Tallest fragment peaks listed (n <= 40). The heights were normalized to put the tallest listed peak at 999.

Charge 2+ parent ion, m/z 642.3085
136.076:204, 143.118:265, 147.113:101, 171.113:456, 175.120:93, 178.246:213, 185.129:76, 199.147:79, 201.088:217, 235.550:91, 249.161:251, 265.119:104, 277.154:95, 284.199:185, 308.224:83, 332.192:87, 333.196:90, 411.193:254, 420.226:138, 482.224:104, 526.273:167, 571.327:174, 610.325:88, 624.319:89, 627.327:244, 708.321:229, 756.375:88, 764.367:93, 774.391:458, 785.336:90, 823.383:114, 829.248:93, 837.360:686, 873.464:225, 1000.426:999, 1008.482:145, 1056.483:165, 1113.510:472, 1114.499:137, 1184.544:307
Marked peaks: 136.076 [imm(Y)] | 143.118 [a2] | 147.113 [y1] | 171.113 [b2] | 185.129 [AL internal] | 249.161 [LY-28 internal] | 277.154 [LY internal] | 284.199 [b3] | 333.196 [y2] | 420.226 [y3] | 708.321 [y5] | 837.360 [y6] | 1000.426 [y7] | 1113.510 [y8] | 1184.544 [y9]
Possible identities:
* VALYEC(cam)QSWK (prob. 99%)
Modifications: carbamidomethylation on C6
Molecular formula: C58H86N14O17S
Calculated mass: 1282.6016 Da
Mass error: +0.7 ppm
Bond coverage: 8 of 9
Neutral mass: 1282.602 Da
Residues whose order the peaks leave open: C6-Q7

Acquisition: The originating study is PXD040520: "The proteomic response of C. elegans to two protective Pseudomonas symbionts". Derived from Caenorhabditis elegans. Sample conditions: material: whole body; genotype: wild type; treatment: Escherichia coli OP50 (control); time: 12 h post L4 (young adult); medium: peptone-free medium plates. The enzyme used for digestion was trypsin. Instrument: Orbitrap Fusion Lumos; fragmentation: HCD.